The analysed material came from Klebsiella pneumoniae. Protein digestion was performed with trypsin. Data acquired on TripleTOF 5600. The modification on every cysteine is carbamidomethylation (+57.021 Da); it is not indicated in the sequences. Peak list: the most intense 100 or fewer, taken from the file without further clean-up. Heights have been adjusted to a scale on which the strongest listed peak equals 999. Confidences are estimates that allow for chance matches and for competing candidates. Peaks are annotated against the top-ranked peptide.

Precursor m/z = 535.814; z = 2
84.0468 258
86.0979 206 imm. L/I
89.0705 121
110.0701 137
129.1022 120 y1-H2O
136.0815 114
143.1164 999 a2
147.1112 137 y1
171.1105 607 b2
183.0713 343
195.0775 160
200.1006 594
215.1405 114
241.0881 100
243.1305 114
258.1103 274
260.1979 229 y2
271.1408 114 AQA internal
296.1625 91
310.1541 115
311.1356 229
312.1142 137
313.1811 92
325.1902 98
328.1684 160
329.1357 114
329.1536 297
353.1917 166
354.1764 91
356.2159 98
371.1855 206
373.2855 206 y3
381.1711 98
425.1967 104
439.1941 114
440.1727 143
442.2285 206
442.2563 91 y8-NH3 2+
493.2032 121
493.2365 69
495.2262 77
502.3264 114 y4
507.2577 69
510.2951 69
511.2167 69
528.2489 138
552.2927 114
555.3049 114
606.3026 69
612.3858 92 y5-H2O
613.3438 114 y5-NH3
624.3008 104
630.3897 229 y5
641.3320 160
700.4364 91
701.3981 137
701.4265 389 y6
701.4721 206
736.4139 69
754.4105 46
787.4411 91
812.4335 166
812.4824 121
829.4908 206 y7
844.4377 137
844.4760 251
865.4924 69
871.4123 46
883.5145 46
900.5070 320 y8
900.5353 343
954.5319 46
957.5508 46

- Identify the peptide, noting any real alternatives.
  AVAQAQELLK (high)

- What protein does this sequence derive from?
  YfdX family protein (GJJ08_003295, A0A6B5N277), residues 185 to 194 (other genes whose proteins hold it: 6).

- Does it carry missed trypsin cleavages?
  It has none.

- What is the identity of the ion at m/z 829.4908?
  The peak at m/z 829.4908 is y7: the last 7 residues (QAQELLK), charge 1+.